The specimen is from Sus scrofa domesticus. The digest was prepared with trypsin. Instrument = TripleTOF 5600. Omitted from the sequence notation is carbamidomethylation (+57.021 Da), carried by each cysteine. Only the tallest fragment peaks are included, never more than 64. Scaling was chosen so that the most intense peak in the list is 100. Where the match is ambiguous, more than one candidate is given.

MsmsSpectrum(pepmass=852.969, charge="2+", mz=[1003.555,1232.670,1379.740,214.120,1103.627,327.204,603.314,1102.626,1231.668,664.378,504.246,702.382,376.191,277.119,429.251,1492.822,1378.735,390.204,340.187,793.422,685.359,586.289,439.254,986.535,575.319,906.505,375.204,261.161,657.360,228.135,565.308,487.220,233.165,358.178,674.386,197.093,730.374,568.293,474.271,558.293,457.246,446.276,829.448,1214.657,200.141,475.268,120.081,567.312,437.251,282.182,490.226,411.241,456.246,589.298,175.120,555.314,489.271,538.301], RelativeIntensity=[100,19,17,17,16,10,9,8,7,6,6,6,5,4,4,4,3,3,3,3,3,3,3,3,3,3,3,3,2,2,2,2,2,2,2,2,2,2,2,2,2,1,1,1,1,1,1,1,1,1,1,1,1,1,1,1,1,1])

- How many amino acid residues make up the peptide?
  Number of residues: 14.

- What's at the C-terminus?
  That is arginine (R).

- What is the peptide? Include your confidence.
  VNLFEVPLEVQYVR
Estimated confidence: 99%

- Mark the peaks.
  1003.555 → y8
214.120 → b2
327.204 → b3
603.314 → b5
1102.626 → y9
1231.668 → y10
664.378 → y5
504.246 → internal-NLFE
702.382 → b6
277.119 → internal-FE
1378.735 → y11
390.204 → internal-LFE
340.187 → internal-PLE
793.422 → y6
685.359 → b6-NH3
586.289 → b5-NH3
439.254 → internal-EVPL
986.535 → y8-NH3
575.319 → a5
906.505 → y7
375.204 → internal-NLF
261.161 → internal-LF
228.135 → internal-NL
565.308 → y4
233.165 → internal-LF-CO
674.386 → a6
197.093 → b2-NH3
730.374 → internal-PLEVQY
474.271 → b4
457.246 → b4-NH3
446.276 → a4
200.141 → internal-NL-CO
120.081 → imm. F
567.312 → internal-PLEVQ
437.251 → y3
175.120 → y1
489.271 → internal-LFEV